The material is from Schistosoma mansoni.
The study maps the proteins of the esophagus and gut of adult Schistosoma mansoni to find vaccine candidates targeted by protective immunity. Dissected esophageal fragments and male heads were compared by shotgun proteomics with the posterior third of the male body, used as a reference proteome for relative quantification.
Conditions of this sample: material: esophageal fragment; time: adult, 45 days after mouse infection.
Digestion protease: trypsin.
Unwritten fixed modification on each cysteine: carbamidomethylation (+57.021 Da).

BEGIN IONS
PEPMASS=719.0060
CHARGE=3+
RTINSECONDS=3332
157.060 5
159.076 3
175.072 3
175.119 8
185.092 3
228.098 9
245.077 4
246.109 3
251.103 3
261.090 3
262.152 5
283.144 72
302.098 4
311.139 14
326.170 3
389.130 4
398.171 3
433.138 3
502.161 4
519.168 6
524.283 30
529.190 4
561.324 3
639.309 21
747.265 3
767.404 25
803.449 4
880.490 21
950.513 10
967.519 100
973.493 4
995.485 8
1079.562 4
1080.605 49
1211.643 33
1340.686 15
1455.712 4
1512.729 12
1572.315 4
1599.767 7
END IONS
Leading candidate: FYSSASGDEMISLKDYVSR (high)
Mods: none | Elemental formula: C94H143N23O33S | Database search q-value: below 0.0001
Peak identities: 157.060 int(SS-H2O) | 159.076 int(SA) | 175.072 int(SS) | 175.119 y1 | 228.098 int(SSA-H2O) | 245.077 int(DE) | 246.109 int(SSA) | 251.103 int(YS) | 261.090 int(EM) | 262.152 y2 | 283.144 a2 | 302.098 int(GDE) | 311.139 b2 | 389.130 int(SGDE) | 398.171 b3 | 433.138 int(GDEM) | 524.283 y4 | 639.309 y5 | 767.404 y6 | 880.490 y7 | 967.519 y8 | 1080.605 y9 | 1211.643 y10 | 1340.686 y11 | 1455.712 y12 | 1512.729 y13 | 1599.767 y14